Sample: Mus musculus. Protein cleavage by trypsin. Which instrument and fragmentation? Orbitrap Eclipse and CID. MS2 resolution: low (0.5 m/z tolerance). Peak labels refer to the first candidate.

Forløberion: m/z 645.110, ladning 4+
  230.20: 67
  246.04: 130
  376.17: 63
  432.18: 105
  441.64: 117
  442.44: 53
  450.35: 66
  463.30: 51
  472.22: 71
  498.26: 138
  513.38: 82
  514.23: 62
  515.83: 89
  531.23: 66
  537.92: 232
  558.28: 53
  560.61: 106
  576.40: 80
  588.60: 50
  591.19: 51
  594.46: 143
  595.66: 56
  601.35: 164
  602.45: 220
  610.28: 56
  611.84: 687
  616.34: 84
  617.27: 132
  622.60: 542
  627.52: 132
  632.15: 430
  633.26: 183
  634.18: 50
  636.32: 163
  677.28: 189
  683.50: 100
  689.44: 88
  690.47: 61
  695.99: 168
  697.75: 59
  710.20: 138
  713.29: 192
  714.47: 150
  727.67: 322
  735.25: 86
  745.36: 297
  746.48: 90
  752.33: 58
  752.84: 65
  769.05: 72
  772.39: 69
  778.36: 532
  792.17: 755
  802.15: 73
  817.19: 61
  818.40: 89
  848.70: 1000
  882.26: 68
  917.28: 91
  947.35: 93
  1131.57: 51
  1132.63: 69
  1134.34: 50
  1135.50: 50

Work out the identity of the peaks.
246.04 → y2
432.18 → y4
531.23 → y5
632.15 → y6
745.36 → y7
882.26 → y8
441.64 → y8^2
498.26 → y9^2
622.60 → y17^3
713.29 → b4
727.67 → b11^2
792.17 → b12^2
848.70 → b13^2
917.28 → b14^2
611.84 → b14^3
735.25 → b18^3
778.36 → b19^3
1132.63 → b8-H2O
633.26 → y6 isotope
746.48 → y7 isotope

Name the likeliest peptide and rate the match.
(+229.16)-LQLEIRAPTSDEIHITVGEAR
How sure: confident

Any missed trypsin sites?
1 left uncut: after R6.

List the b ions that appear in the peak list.
b4, b11, b12, b13, b14, b18 and b19.